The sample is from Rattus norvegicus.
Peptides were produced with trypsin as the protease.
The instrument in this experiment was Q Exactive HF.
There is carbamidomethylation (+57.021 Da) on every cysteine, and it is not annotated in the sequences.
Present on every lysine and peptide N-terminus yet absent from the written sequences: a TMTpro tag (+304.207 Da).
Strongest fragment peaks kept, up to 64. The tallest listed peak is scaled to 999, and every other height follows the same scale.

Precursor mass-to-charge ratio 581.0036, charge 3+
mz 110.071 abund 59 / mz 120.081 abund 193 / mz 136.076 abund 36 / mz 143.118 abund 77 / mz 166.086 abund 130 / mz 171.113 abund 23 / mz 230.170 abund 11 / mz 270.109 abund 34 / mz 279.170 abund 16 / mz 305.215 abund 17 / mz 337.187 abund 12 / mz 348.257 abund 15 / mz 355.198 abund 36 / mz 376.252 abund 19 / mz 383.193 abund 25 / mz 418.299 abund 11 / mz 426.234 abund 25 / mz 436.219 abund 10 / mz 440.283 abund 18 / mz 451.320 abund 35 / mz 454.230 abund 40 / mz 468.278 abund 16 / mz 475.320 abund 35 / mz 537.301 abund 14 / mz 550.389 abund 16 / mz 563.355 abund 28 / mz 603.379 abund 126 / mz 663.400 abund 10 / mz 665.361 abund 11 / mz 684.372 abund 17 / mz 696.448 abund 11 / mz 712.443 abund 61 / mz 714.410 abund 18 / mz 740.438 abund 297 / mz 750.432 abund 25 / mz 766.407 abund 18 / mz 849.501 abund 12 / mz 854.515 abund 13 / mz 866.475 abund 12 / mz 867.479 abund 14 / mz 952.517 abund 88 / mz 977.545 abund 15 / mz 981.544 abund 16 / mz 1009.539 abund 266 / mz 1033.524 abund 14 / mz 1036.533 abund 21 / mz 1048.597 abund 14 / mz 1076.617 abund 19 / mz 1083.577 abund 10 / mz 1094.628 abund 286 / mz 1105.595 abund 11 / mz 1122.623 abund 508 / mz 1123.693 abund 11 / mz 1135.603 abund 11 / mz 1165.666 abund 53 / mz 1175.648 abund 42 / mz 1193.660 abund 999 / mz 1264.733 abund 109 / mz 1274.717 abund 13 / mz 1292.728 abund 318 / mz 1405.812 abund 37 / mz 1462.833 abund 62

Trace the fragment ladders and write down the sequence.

The precursor, m/z 581.0036 with charge state 3+, has neutral mass 1739.989 Da.

b ladder, starting at 1.007 for a proton, read from the N-terminus:
b1 376.252: +375.245 = A with the terminal +304.21
b2 475.320: +99.068 = V
b3 603.379: +128.059 = Q
b4 740.438: +137.059 = H
b6 952.517: +212.079 = a gap (could be D + P, in either order)
b7 1009.539: +57.022 = G
b8 1122.623: +113.084 = L/I
b9 1193.660: +71.037 = A
b10 1292.728: +99.068 = V
b11 1405.812: +113.084 = L/I
b12 1462.833: +57.021 = G
Mass difference, last b ion to MH+ minus H2O: 260.15 = a gap (could be F + L/I, in either order)

Combined: AVQH[212.079]GLAVLG[260.15]. These steps give only the mass of each gap. Read L as L or I.

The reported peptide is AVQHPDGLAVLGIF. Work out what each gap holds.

- PD: calculated 212.080, observed 212.079
- IF: calculated 260.152, observed 260.15
Whole peptide: calculated 1739.989 Da, measured 1739.989.

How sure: 99%
Matched peaks: 1193.660 [b9]; 1122.623 [b8]; 1292.728 [b10]; 740.438 [b4]; 1094.628 [a8]; 1009.539 [b7]; 120.081 [imm(F)]; 166.086 [y1]; 603.379 [b3]; 1264.733 [a10]; 952.517 [b6]; 143.118 [internal GL-CO]; 1462.833 [b12]; 712.443 [a4]; 110.071 [imm(H)]; 1165.666 [a9]; 1175.648 [b9-H2O]; 454.230 [internal PDGLA]; 1405.812 [b11]; 475.320 [b2]; 270.109 [internal PDG]; 383.193 [internal PDGL]; 171.113 [internal GL]; 376.252 [b1]; 305.215 [cleaved tag]; 279.170 [y2]; 981.544 [a7]; 348.257 [a1]; 1274.717 [b10-H2O]; 1105.595 [b8-NH3]